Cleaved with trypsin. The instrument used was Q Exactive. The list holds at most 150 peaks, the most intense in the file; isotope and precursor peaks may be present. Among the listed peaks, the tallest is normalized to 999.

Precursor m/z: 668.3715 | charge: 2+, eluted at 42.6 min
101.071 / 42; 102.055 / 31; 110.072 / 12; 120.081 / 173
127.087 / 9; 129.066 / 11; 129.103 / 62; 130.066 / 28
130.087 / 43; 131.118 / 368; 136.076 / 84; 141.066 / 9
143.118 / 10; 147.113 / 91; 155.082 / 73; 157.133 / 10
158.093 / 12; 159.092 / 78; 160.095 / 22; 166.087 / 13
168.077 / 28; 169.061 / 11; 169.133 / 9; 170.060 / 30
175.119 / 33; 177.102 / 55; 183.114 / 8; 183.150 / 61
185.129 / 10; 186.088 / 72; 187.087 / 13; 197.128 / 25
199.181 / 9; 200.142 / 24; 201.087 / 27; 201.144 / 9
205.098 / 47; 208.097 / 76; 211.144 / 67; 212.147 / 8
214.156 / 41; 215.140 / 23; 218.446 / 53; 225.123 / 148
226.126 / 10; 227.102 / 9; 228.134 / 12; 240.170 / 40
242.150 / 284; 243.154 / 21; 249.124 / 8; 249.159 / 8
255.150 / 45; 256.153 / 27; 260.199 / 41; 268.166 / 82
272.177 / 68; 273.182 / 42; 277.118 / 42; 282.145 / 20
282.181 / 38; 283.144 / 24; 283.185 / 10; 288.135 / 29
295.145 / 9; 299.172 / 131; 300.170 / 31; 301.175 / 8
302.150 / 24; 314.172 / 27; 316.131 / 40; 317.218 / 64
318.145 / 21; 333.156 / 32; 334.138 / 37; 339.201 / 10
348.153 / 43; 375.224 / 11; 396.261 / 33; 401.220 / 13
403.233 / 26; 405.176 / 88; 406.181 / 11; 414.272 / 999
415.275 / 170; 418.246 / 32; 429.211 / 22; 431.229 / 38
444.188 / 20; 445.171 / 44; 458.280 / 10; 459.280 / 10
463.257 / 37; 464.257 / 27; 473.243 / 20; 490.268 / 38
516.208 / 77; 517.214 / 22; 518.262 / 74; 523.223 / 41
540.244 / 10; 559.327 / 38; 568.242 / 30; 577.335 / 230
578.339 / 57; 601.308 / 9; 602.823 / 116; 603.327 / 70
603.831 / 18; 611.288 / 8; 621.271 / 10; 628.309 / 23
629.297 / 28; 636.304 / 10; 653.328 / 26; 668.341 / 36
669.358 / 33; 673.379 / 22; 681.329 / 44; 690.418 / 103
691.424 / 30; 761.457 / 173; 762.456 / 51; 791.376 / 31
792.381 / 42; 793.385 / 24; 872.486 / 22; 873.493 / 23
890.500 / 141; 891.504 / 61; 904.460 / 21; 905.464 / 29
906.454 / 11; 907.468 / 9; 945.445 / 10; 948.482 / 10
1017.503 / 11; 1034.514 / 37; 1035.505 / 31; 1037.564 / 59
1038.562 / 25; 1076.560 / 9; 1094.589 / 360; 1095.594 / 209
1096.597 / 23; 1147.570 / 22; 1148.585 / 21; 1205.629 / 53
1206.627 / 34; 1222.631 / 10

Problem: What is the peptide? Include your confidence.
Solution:
1. IQGFEALYPGIK (99%)

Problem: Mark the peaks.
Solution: 101.071 imm(Q); 102.055 imm(E); 120.081 imm(F); 127.087 int(PG-CO); 129.103 y1-H2O; 130.087 y1-NH3; 136.076 imm(Y); 147.113 y1; 155.082 int(PG); 157.133 int(AL-CO); 158.093 int(QG-CO); 177.102 int(GF-CO); 185.129 int(AL); 186.088 int(QG); 201.087 int(EA); 205.098 int(GF); 214.156 a2; 225.123 b2-NH3; 226.126 b2-NH3+i; 242.150 b2; 243.154 b2+i; 249.124 int(FE-CO); 260.199 y2; 268.166 int(PGI); 277.118 int(FE); 282.145 b3-NH3; 299.172 b3; 314.172 int(EAL); 316.131 int(GFE-H2O); 317.218 y3; 318.145 int(YPG); 333.156 int(QGF); 334.138 int(GFE); 348.153 int(FEA); 396.261 y4-H2O; 405.176 int(GFEA); 406.181 int(GFEA)+i; 414.272 y4; 415.275 y4+i; 429.211 b4-NH3; 431.229 int(LYPG); 577.335 y5; 578.339 y5+i; 602.823 y11-H2O^2; 603.327 y11-H2O^2+i; 603.831 y11-H2O^2+2i; 628.309 b6-H2O; 629.297 b6-NH3; 690.418 y6; 691.424 y6+i; 761.457 y7; 762.456 y7+i; 872.486 y8-H2O; 873.493 y8-H2O+i; 890.500 y8; 891.504 y8+i; 904.460 b8-H2O; 1037.564 y9; 1038.562 y9+i; 1094.589 y10; 1095.594 y10+i; 1096.597 y10+2i; 1205.629 y11-NH3; 1206.627 y11-NH3+i